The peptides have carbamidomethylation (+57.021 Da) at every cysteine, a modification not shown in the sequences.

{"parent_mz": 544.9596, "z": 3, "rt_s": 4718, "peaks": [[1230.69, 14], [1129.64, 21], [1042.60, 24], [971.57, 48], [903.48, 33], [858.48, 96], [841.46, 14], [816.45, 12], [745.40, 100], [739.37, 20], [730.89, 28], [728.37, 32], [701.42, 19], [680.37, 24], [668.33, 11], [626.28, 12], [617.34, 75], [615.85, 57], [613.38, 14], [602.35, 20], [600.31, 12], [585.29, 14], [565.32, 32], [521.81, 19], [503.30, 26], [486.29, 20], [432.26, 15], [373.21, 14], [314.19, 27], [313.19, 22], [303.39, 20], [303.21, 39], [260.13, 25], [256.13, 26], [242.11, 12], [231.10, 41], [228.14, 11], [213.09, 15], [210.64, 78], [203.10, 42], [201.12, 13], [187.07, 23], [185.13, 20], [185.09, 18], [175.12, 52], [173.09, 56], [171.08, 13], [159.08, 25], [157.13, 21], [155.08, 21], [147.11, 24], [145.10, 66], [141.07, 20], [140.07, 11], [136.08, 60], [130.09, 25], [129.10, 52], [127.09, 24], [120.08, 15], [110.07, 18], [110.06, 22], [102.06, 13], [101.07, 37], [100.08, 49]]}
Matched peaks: 101.07 = Q immonium, 102.06 = E immonium, 141.07 = internal SA-H2O, 145.10 = a2, 155.08 = b2-H2O, 157.13 = internal AL-CO, 159.08 = internal SA, 173.09 = b2, 175.12 = y1, 185.09 = internal TT-H2O, 185.13 = internal AL, 203.10 = internal TT, 213.09 = internal TE-H2O, 231.10 = internal TE, 242.11 = internal TSA-H2O, 256.13 = b3-H2O, 260.13 = internal TSA, 303.21 = y2, 373.21 = internal TSAL, 432.26 = y3, 486.29 = y8^2+, 503.30 = y4, 521.81 = y9^2+, 565.32 = y10^2+, 600.31 = y5-NH3, 615.85 = y11^2+, 617.34 = y5, 680.37 = y12^2+, 728.37 = y6-NH3, 730.89 = y13^2+, 745.40 = y6, 841.46 = y7-NH3, 858.48 = y7, 971.57 = y8, 1042.60 = y9, 1129.64 = y10, 1230.69 = y11
Sequences that fit: {"ATTETSALLQNAEKR": "confident"}
PTMs: none | Cleavages seen: 13 of 14 | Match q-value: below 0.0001 | Protein's organism: Drosophila melanogaster | Precursor neutral mass: 1631.857 Da | Order taken from the database: A1-T2

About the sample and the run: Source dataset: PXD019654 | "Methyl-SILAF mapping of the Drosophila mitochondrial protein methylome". The sample originates from Drosophila melanogaster. The peptides result from digestion with trypsin. Precursors were fragmented using HCD.